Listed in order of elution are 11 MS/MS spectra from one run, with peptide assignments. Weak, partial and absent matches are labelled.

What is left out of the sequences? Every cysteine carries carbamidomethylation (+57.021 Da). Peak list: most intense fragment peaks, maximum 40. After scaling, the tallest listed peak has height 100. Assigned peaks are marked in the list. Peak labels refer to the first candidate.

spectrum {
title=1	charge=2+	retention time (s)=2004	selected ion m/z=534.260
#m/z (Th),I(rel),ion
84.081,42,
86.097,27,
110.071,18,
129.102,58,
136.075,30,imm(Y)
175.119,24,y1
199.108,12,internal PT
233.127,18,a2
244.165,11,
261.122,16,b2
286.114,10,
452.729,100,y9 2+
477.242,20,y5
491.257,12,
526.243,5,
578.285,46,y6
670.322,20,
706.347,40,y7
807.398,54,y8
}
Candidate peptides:
  YPTQTGSASR: near certain, 99%
PTMs: none
Backbone bonds with an ion: 6 of 9

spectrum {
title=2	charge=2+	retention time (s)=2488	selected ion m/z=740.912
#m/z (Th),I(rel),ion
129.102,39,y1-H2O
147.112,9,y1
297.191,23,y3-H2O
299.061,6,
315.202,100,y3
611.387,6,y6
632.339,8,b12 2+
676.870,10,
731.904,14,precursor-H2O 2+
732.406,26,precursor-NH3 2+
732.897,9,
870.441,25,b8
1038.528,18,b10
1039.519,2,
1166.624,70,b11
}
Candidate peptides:
  NLRDSVNAPAKPAK: very likely, 90%
PTMs: none
Backbone bonds with an ion: 5 of 13

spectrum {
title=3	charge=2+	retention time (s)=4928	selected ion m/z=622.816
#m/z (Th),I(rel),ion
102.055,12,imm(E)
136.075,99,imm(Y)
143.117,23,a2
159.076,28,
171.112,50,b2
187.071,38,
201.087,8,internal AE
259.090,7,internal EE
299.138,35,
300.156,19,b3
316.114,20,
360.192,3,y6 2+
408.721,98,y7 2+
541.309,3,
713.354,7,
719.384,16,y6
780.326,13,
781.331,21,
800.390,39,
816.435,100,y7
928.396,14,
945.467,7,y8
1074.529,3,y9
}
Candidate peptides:
  VAEEPPLYGNR: very likely, 90%
PTMs: none
Backbone bonds with an ion: 4 of 10

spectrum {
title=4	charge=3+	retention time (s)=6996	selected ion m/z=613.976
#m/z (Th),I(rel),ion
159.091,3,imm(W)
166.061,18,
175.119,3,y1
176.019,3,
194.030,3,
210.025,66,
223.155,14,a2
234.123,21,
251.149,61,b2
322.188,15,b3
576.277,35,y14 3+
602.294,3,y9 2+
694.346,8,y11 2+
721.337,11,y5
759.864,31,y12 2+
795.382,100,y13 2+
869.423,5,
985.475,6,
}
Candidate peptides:
  LHAMIANRPDWCISR: very likely, 90%
PTMs: only the fixed ones
Backbone bonds with an ion: 7 of 14

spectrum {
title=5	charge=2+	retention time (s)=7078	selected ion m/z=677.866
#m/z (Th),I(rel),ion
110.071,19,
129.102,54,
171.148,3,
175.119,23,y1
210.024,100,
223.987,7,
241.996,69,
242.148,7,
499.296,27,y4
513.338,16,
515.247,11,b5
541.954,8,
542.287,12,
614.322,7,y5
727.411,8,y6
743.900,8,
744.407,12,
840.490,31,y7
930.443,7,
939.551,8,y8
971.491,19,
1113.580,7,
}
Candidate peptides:
  DGDKVLIDIPNR: very likely, 90%
PTMs: none
Backbone bonds with an ion: 6 of 11

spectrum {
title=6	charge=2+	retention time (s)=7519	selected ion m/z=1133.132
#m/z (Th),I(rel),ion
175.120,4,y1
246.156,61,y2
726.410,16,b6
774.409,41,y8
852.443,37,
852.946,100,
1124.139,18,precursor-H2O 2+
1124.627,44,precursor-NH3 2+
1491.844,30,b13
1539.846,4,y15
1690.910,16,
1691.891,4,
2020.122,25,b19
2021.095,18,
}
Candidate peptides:
  VLIREDLNVPVKDGVVASDAR: toss-up, 60%

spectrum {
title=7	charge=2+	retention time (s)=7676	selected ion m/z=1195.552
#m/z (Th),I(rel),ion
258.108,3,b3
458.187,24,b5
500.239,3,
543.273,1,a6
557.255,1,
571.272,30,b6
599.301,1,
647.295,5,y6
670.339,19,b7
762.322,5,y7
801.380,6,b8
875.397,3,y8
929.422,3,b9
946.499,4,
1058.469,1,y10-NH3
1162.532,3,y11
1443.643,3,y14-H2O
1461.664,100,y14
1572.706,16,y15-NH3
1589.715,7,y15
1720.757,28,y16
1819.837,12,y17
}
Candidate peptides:
  AADAEIVMQPTTSAELDQDGAEK: very likely, 90%
PTMs: none
Backbone bonds with an ion: 10 of 22

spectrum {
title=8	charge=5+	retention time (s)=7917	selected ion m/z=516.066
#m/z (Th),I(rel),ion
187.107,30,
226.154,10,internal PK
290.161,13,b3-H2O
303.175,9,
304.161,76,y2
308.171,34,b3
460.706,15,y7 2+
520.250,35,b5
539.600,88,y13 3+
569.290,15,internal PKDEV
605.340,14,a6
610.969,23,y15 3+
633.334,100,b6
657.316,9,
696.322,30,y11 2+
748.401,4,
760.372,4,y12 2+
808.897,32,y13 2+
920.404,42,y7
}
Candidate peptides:
  GIHPDLIDVPKDEVKPEQFDER: very likely, 90%
PTMs: none
Backbone bonds with an ion: 9 of 21

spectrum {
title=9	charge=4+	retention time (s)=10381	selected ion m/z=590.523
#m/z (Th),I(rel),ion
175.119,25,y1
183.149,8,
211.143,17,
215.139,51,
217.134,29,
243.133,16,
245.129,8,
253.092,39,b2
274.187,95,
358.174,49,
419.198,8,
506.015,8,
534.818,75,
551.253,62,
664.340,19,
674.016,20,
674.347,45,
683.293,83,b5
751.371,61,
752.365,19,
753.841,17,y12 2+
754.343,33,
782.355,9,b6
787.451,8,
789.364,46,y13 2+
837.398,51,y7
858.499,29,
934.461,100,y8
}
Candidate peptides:
  DHPWFVACQFHPEFTSTPR: very likely, 90%
PTMs: only the fixed ones
Backbone bonds with an ion: 7 of 18

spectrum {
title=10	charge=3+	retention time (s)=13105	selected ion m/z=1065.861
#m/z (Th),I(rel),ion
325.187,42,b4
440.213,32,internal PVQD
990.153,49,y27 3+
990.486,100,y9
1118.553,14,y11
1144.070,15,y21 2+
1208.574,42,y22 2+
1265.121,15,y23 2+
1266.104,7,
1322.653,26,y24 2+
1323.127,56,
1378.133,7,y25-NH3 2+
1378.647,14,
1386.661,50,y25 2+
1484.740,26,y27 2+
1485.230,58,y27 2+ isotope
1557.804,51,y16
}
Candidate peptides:
  AGVPVQDIEMWQFHPTGIAGAGVLVTEGCR: very likely, 90%
PTMs: only the fixed ones
Backbone bonds with an ion: 10 of 29

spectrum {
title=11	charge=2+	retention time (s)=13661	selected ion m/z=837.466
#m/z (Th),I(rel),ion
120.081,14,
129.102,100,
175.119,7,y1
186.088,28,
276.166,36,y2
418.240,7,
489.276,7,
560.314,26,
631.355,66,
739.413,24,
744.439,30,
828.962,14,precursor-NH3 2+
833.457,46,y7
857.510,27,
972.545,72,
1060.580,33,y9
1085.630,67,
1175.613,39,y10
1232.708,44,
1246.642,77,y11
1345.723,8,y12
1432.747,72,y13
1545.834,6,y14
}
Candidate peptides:
  KLSVADNIMAILETR: near certain, 99%
PTMs: none
Backbone bonds with an ion: 9 of 14
Apparently also in the isolation window: GQEQFLDLLAAAGVSR [z=2] - b2 at 186.088, y4 at 418.240, y5 at 489.276, y6 at 560.314, y7 at 631.355, y8 at 744.439, y10 at 972.545, y11 at 1085.630, y12 at 1232.708

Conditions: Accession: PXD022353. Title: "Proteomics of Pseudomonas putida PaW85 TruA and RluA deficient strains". The sample was taken from Pseudomonas putida KT2440. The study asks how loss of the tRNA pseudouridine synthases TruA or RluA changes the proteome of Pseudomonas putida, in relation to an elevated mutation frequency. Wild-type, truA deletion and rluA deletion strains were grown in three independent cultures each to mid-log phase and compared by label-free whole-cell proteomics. The sample: strain: PaW85 (KT2440 isogenic); material: whole cells; genotype: wild type; medium: M9 glucose + casamino acids; time: mid-log phase. Proteins were cut into peptides with trypsin. Recorded on LTQ Orbitrap XL.